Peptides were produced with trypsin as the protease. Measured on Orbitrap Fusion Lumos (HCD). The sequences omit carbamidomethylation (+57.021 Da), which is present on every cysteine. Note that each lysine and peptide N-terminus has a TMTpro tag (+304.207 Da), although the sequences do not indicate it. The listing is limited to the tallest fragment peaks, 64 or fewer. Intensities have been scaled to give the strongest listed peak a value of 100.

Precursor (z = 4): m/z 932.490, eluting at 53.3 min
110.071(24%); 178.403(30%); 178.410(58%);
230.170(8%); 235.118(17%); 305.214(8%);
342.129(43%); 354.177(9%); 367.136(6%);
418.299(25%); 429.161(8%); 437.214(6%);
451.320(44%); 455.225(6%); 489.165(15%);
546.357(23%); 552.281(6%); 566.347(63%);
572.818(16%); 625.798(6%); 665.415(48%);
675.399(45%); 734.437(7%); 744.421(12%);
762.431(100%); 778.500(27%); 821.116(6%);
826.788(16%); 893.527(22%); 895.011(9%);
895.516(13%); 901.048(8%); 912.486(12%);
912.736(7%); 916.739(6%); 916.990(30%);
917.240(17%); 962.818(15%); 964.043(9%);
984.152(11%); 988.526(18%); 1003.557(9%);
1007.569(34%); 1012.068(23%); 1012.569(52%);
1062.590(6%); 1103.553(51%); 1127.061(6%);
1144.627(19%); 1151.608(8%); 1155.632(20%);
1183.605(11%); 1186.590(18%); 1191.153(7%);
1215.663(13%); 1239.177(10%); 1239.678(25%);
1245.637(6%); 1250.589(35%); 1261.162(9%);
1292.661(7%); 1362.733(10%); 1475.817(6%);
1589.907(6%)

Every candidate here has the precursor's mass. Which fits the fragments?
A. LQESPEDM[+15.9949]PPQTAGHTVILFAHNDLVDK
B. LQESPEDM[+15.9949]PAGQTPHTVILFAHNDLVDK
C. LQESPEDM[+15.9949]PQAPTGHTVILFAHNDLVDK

B, LQESPEDM[+15.9949]PAGQTPHTVILFAHNDLVDK.

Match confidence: 0.99
Peak identities: 762.431: b4; 566.347: y2; 1012.569: y15++ 13C; 1103.553: b7; 665.415: y3; 675.399: b3; 451.320: y1; 342.129: internal PED; 1250.589: b8; 1007.569: y6; 778.500: y4; 418.299: b1; 1239.678: y20++ 13C; 110.071: immonium H; 546.357: b2; 1012.068: y15++; 893.527: y5; 1144.627: y7; 988.526: b6; 1186.590: b8-CH4SO; 235.118: internal PH; 572.818: y7++; 489.165: internal PEDM[+15.9949]; 895.516: y13++ 13C; 1215.663: y8; 744.421: b4-H2O; 1362.733: y9; 1239.177: y20++; 354.177: internal PAGQ; 1003.557: y15-NH3++; 895.011: y13++; 429.161: internal SPED; 305.214: tag ion; 734.437: a4; 1475.817: y10; 367.136: internal HND; 1062.590: y16++; 437.214: internal TPHT; 552.281: internal PAGQTP; 455.225: internal PAGQT